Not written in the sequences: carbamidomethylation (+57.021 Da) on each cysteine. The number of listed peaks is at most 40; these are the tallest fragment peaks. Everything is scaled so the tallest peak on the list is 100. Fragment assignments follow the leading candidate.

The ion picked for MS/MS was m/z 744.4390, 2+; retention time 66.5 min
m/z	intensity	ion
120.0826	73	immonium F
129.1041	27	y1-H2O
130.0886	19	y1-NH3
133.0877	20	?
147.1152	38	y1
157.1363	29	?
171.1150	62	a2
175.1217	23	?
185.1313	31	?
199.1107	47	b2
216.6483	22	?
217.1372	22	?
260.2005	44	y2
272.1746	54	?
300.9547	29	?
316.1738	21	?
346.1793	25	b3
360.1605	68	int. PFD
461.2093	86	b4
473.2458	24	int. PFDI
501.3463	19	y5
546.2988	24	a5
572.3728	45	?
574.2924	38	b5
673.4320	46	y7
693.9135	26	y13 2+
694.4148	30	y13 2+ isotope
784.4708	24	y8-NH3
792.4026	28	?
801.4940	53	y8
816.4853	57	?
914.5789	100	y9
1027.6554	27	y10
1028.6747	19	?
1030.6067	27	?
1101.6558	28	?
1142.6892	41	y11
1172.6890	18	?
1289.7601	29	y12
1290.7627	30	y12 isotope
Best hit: TPFDILQTAGAILK
Assignment confidence: 99%
Competing matches: none close
Modified residues: none
Formula: C69H114N16O20
Matched intensity: 68%
Apparently also in the isolation window: AIMAATLGNLFIPR, charge 2, m/z 744.43; its peaks: y1 175.1217, b2 185.1313, y2 272.1746, b3 316.1738, y7 816.4853, y10 1101.6558, y11 1172.6890

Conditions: Sample details: material: bacterial cells; medium: meat simulation medium; time: exponential growth phase. Proteins were cut into peptides with trypsin. Instrument: Q Exactive HF-X; fragmentation: HCD.